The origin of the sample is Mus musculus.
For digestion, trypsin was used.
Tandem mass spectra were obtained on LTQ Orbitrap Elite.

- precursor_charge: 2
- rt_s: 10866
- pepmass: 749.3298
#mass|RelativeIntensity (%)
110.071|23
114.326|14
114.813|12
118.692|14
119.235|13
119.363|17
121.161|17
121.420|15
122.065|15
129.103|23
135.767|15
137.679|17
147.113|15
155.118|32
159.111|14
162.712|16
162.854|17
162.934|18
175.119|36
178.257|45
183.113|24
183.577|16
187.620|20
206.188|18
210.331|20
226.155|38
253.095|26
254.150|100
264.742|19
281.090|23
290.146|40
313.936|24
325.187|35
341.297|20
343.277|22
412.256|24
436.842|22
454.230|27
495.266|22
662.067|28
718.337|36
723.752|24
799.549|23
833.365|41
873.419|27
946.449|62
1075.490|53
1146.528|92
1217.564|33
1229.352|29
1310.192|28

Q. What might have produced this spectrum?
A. S(ph)IAAELDELADDR
Confidence: 99%

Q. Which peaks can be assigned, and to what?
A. y1 at 175.119, b2-H3PO4 at 183.113, a2 at 253.095, b3-H3PO4 at 254.150, b2 at 281.090, y2 at 290.146, b4-H3PO4 at 325.187, b5-H3PO4 at 454.230, y6 at 718.337, y7 at 833.365, y8 at 946.449, y9 at 1075.490, y10 at 1146.528, y11 at 1217.564

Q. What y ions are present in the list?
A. y1, y2, y6, y7, y8, y9, y10 and y11.

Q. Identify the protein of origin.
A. Syntaxin-16 (Stx16, Q8BVI5), residues 41 to 53.

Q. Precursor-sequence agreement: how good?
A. By calculation the m/z is 749.3271, which means an error of +3.6 ppm.

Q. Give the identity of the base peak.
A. The m/z 254.150 peak is b3-H3PO4, meaning the first 3 residues (SIA), charge 1+ after loss of phosphoric acid.